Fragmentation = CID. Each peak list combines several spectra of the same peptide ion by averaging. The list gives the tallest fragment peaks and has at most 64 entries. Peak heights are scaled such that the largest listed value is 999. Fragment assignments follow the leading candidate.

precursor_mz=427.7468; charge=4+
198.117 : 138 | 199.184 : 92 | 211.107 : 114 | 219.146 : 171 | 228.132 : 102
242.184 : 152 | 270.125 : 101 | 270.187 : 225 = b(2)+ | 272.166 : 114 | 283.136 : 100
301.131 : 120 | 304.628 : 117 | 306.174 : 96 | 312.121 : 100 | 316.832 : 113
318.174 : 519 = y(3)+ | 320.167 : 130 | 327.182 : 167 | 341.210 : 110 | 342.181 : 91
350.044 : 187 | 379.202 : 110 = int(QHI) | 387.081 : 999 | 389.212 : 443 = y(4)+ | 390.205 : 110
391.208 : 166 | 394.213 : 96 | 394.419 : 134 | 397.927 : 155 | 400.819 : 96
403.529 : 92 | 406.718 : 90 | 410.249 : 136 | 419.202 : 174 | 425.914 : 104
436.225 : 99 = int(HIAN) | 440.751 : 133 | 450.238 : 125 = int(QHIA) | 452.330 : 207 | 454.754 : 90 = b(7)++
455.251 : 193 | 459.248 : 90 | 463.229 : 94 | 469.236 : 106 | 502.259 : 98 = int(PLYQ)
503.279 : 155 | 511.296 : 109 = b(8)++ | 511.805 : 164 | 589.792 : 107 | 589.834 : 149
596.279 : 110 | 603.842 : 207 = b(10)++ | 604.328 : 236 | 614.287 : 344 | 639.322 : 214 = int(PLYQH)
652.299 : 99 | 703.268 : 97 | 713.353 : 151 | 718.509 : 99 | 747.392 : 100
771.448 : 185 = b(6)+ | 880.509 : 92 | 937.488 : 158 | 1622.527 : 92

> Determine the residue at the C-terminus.
Lysine (K).

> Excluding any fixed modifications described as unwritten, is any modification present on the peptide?
No modifications to list.

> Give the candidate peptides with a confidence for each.
RIPLYQHIANLAGNK
Conf.: secure
Alternative assignments: none close

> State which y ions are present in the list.
y3 and y4.